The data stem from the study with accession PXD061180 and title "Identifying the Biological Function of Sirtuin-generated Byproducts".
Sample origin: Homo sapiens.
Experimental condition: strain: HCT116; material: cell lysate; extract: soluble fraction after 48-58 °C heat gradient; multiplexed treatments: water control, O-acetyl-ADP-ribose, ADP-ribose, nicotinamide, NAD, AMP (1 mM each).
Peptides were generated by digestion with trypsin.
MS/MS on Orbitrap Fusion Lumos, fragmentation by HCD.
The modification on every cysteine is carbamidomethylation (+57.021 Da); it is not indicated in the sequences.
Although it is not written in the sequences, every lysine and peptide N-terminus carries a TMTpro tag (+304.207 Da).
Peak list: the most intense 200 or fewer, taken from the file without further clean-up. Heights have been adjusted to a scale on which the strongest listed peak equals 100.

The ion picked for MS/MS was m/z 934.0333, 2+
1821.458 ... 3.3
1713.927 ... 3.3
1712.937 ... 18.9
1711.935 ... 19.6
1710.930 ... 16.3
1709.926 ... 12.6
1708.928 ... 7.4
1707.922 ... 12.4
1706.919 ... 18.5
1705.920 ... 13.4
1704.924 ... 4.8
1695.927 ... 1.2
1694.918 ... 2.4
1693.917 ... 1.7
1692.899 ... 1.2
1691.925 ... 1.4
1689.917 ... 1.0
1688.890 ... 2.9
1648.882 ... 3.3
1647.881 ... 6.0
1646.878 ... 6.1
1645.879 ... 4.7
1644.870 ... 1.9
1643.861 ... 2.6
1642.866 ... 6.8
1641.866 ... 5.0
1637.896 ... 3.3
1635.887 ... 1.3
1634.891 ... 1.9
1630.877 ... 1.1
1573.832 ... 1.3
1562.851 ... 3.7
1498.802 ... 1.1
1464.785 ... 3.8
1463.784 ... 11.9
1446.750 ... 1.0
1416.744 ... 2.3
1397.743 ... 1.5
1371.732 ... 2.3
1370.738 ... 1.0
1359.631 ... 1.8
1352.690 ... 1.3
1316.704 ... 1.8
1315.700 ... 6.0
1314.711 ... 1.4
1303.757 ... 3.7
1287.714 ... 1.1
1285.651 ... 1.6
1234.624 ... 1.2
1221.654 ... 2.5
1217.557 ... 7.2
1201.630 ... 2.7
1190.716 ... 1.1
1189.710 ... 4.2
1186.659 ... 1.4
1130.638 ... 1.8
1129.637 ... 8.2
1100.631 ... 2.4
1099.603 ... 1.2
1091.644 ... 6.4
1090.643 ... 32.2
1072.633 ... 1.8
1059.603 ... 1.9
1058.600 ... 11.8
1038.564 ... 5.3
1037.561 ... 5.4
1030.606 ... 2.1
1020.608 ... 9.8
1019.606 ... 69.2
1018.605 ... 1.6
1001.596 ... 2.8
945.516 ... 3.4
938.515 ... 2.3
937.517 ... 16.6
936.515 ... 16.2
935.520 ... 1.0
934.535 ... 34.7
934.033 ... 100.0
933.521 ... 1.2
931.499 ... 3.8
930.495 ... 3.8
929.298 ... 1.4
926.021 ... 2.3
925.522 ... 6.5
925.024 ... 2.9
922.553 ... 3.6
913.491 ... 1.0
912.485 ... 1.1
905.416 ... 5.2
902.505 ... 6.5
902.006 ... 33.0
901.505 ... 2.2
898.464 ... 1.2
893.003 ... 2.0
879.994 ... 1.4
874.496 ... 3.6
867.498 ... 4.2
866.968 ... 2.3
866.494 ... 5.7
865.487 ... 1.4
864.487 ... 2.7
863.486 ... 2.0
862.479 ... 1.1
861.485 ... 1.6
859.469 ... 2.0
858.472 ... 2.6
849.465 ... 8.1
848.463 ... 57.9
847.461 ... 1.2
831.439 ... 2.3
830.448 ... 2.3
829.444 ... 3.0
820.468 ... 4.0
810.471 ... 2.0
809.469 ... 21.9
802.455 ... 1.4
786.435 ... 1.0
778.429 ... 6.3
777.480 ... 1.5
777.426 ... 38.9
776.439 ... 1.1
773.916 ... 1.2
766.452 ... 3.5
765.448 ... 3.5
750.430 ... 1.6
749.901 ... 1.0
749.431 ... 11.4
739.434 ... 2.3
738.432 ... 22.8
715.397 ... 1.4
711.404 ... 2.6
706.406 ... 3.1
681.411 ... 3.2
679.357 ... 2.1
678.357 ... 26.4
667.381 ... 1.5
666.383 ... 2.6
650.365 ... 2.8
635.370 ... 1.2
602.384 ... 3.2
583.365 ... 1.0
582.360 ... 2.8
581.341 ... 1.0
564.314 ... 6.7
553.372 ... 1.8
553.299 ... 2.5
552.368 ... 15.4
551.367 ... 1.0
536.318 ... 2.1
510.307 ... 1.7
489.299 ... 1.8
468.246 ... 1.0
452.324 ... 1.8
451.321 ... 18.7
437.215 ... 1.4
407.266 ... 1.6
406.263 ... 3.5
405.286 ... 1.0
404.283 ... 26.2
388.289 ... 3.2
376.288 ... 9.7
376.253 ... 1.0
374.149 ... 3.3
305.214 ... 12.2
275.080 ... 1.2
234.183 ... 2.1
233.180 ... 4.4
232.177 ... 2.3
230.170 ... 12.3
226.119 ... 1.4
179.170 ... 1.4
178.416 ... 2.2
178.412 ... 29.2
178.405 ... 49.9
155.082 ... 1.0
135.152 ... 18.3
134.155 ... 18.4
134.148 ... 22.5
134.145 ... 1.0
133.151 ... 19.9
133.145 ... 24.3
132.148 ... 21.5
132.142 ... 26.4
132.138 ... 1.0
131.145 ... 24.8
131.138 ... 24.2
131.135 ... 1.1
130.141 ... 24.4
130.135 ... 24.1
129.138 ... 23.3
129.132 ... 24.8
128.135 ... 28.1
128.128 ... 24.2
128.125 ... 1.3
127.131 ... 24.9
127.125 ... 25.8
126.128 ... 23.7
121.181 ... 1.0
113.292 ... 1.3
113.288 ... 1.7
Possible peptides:
* VCNVAPIAGETK, 99%
PTMs: only the fixed ones
Elemental formula: C69[13C]14H141N17[15N]4O24S
Monoisotopic mass: 1866.0530 Da
Precursor mass error: -0.5 ppm
Backbone bonds with an ion: 11 of 11
Protein: Nucleolar GTP-binding protein 2 (GNL2, Q13823)
Protein positions: 335-346
Measured neutral mass: 1866.052 Da
Residues whose order the peaks leave open: none
Fragment annotation:
- 451.321: y1+
- 552.368: y2+
- 681.411: y3+
- 738.432: y4+
- 809.469: y5+
- 922.553: y6+
- 1019.606: y7+
- 510.307: y7++
- 1090.643: y8+
- 1189.710: y9+
- 1303.757: y10+
- 1463.784: y11+
- 404.283: b1+
- 564.314: b2+
- 678.357: b3+
- 777.426: b4+
- 848.463: b5+
- 945.516: b6+
- 1058.600: b7+
- 1129.637: b8+
- 1186.659: b9+
- 1315.700: b10+
- 1416.744: b11+
- 1001.596: y7-H2O+
- 1072.633: y8-H2O+
- 1446.750: y11-NH3+
- 831.439: b5-NH3+
- 376.288: a1+
- 536.318: a2+
- 650.365: a3+
- 749.431: a4+
- 820.468: a5+
- 1030.606: a7+
- 1287.714: a10+
- 925.024: precursor-H2O++
- 925.522: precursor-NH3++
- 934.033: precursor++
- 275.080: internal CN
- 374.149: internal CNV
- 468.246: internal PIAGE
- 305.214: whole tag
- 126.128: tag reporter
- 127.125: tag reporter
- 127.131: tag reporter
- 128.125: tag reporter
- 128.128: tag reporter
- 128.135: tag reporter
- 129.132: tag reporter
- 129.138: tag reporter
- 130.135: tag reporter
- 130.141: tag reporter
- 131.135: tag reporter
- 131.138: tag reporter
- 131.145: tag reporter
- 132.138: tag reporter
- 132.142: tag reporter
- 132.148: tag reporter
- 133.145: tag reporter
- 133.151: tag reporter
- 134.145: tag reporter
- 134.148: tag reporter
- 134.155: tag reporter
- 135.152: tag reporter
- 405.286: b1+ iso1
- 452.324: y1+ iso1
- 553.372: y2+ iso1
- 679.357: b3+ iso1
- 739.434: y4+ iso1
- 750.430: a4+ iso1
- 778.429: b4+ iso1
- 810.471: y5+ iso1
- 849.465: b5+ iso1
- 926.021: precursor-NH3++ iso1
- 934.535: precursor++ iso1
- 1020.608: y7+ iso1
- 1059.603: b7+ iso1
- 1091.644: y8+ iso1
- 1130.638: b8+ iso1
- 1190.716: y9+ iso1
- 1316.704: b10+ iso1
- 1464.785: y11+ iso1